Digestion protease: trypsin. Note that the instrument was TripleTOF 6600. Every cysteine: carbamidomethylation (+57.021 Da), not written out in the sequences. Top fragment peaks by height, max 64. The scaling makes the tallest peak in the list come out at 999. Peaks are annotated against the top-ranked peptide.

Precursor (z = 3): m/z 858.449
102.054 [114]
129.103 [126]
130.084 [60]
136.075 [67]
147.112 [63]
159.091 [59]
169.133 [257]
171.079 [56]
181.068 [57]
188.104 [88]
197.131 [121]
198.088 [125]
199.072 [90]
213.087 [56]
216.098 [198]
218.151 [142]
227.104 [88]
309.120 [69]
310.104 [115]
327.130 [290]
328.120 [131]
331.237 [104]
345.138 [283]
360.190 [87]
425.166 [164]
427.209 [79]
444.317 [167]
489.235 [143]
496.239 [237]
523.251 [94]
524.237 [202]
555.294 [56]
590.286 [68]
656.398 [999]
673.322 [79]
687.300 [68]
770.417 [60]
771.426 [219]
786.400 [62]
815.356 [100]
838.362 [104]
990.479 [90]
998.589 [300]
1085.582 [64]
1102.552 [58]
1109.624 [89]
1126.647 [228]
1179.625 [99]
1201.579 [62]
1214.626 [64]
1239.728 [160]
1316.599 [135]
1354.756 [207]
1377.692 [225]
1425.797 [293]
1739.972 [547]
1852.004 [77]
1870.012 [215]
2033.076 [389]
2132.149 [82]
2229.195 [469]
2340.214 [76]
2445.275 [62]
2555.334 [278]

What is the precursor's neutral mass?
2572.325 Da, where the mass equals 3 times (m/z − 1.00728).

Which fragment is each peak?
{"147.112": "y1+ +K", "218.151": "y2+ +A", "331.237": "y3+ +L", "444.317": "y4+ +L", "656.398": "y6+ +PD", "771.426": "y7+ +D", "998.589": "y9+ +KV", "1126.647": "y10+ +Q", "1239.728": "y11+ +L", "1354.756": "y12+ +D", "1425.797": "y13+ +A", "1870.012": "y17+", "2033.076": "y18+ +Y", "2132.149": "y19+ +V", "2229.195": "y20+ +P", "1179.625": "y21++ +E", "2445.275": "y22+ +S", "216.098": "b2+ +QS", "345.138": "b3+ +E", "129.103": "y1-H2O+", "130.084": "y1-NH3+", "1109.624": "y10-NH3+", "1852.004": "y17-H2O+", "2340.214": "y21-H2O+", "1214.626": "y22-NH3++", "198.088": "b2-H2O+", "199.072": "b2-NH3+", "327.130": "b3-H2O+", "425.166": "b4-NH3+", "523.251": "b5-H2O+", "524.237": "b5-NH3+", "687.300": "b6-NH3+", "815.356": "b7-H2O+", "1201.579": "b11-H2O+", "1316.599": "b12-H2O+", "188.104": "a2+", "213.087": "DP internal", "227.104": "EP internal", "360.190": "PVY internal", "489.235": "EPVY internal", "102.054": "immonium E", "136.075": "immonium Y"}

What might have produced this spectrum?
QSEPVYETTLADLQKVDPDLLAK (confidence 0.99)